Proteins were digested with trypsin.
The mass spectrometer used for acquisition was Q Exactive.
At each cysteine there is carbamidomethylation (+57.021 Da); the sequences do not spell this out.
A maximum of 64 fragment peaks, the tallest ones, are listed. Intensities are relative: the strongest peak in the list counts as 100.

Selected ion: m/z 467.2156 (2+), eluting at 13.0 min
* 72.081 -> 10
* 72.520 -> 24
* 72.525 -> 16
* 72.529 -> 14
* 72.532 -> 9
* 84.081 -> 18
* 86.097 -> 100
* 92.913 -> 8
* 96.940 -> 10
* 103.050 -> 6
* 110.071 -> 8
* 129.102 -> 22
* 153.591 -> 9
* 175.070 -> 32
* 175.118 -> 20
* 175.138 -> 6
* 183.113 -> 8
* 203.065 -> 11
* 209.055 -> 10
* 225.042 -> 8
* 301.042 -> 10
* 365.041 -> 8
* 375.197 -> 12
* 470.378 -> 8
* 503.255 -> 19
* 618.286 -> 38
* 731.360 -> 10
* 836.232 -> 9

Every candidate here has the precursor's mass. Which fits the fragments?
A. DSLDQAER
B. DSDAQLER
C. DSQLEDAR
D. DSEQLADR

(A)

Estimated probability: 99%
What each peak is:
* 175.118 = y1
* 375.197 = y3
* 503.255 = y4
* 618.286 = y5
* 731.360 = y6
* 203.065 = b2
* 175.070 = a2
* 86.097 = Imm-L/I